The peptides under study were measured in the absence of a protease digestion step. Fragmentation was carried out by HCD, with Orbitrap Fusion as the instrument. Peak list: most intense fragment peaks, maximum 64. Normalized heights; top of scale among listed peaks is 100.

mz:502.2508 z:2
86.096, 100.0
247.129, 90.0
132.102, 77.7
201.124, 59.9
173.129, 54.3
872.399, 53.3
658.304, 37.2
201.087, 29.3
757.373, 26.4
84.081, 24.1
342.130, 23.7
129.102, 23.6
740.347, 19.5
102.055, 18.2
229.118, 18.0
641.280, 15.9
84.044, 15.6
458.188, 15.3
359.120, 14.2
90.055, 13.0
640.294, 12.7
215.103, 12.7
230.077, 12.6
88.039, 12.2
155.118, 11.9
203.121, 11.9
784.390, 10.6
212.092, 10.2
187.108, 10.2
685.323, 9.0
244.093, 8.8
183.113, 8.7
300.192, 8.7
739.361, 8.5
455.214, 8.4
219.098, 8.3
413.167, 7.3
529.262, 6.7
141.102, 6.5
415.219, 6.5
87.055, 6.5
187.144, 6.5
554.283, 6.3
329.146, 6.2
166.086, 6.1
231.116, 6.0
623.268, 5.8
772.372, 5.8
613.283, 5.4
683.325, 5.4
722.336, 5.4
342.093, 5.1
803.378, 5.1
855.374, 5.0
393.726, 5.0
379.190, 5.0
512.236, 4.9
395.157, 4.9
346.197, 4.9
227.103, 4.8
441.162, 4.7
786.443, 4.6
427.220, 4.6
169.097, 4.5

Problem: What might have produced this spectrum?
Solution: SLVDNEVDL [99%]

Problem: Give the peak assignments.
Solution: 84.044 is E-H2O immonium, 86.096 is L/I immonium, 87.055 is N immonium, 88.039 is D immonium, 102.055 is E immonium, 132.102 is y1, 173.129 is a2, 183.113 is b2-H2O, 187.108 is internal VD-CO, 201.124 is b2, 215.103 is internal VD, 229.118 is y2-H2O, 230.077 is internal DN, 244.093 is internal NE, 247.129 is y2, 300.192 is b3, 329.146 is internal VDN, 346.197 is y3, 359.120 is internal DNE, 415.219 is b4, 458.188 is internal VDNE, 512.236 is b5-NH3, 529.262 is b5, 640.294 is b6-H2O, 641.280 is b6-NH3, 658.304 is b6, 739.361 is b7-H2O, 740.347 is b7-NH3, 757.373 is b7, 803.378 is y7, 855.374 is b8-NH3, 872.399 is b8

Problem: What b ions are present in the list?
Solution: b2, b3, b4, b5, b6, b7 and b8.